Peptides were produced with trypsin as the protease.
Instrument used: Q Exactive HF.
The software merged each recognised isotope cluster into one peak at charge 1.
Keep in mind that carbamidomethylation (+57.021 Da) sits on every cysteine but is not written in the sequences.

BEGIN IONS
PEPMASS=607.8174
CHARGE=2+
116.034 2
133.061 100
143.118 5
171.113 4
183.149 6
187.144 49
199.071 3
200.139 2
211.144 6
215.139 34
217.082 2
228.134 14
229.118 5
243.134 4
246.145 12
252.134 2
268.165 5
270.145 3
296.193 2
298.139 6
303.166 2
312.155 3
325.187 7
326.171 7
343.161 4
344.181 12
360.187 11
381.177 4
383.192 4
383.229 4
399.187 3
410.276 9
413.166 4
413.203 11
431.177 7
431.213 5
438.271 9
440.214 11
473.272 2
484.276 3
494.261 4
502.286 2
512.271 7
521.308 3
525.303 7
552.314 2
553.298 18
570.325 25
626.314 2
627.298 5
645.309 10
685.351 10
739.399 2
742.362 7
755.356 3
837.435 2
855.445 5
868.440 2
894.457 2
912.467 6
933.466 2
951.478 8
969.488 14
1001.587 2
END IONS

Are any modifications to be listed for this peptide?
None.

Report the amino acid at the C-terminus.
Asparagine, symbol N.

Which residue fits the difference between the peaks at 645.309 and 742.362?
The gap comes to 97.053. The residue that fits is proline (P), residue mass 97.053.

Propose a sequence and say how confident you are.
TLESVDPLGGLN
Match confidence: almost certain

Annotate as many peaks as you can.
y1 133.06
a2 187.14
b2 215.14
y6 570.33
y6-NH3 553.30
y2-H2O 228.13
b10 969.49
y2 246.15
b3 344.18
b4-H2O 413.20
y4 360.19
b6 645.31
y7 685.35
int. PLGGL 438.27
b10-H2O 951.48
int. PLGG 325.19
b7 742.36
int. ESVD 431.18
b3-H2O 326.17
b5-H2O 512.27
int. PL 211.14
int. PL-CO 183.15
b9 912.47
int. LG-CO 143.12
b8 855.45
b6-H2O 627.30
y2-NH3 229.12
b4 431.21
int. PLG 268.17
int. DPLG 383.19
y4-NH3 343.16
int. LG 171.11
int. LE 243.13
int. VDP 312.16
int. ES-H2O 199.07
int. SVDP 399.19
y3 303.17
int. ES 217.08
b9-H2O 894.46
y1-NH3 116.03
y5 473.27
b8-H2O 837.44

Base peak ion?
mz=133.061; ion=y1; description=the last residue (N), charge 1+